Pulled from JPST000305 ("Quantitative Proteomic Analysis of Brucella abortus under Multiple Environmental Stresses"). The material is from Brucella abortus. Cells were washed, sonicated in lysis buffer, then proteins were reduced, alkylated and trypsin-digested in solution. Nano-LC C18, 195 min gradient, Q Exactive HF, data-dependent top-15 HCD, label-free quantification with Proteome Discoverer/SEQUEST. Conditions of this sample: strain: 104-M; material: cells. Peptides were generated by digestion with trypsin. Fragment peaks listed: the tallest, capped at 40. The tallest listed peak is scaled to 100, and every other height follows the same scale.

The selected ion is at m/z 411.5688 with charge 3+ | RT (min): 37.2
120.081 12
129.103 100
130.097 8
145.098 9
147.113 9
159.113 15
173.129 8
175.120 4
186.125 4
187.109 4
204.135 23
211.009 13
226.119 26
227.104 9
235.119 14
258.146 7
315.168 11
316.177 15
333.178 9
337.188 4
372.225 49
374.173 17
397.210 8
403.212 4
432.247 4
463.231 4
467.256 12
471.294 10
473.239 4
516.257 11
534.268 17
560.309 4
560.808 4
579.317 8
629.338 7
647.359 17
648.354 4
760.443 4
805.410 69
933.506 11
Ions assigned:
* 147.113 = y1 +K
* 204.135 = y2 +G
* 333.178 = y3 +E
* 432.247 = y4 +V
* 579.317 = y5 +F
* 805.410 = y7 +PE
* 403.212 = y7^2
* 933.506 = y8 +K
* 467.256 = y8^2
* 560.309 = y10^2 +SV
* 129.103 = y1-18
* 186.125 = y2-18
* 187.109 = y2-17
* 315.168 = y3-18
* 173.129 = a2
* 374.173 = int(PEF)
* 473.239 = int(PEFV)
* 120.081 = F immonium
* 560.808 = y10^2 13C
Proposed peptides:
1) LSVKPEFVEGK - 99%
Theoretical neutral mass: 1231.6812 Da | Error: +2.7 ppm | Share of listed intensity explained: 55% | From protein: FliY, amino acid ABC transporter, periplasmic amino acid-binding protein (fliY, Q578H0) | Position in protein: 71-81 | Species: Brucella abortus | Measured neutral mass: 1231.685 Da | Order not fixed by the main ion series: S2-V3, P5-E6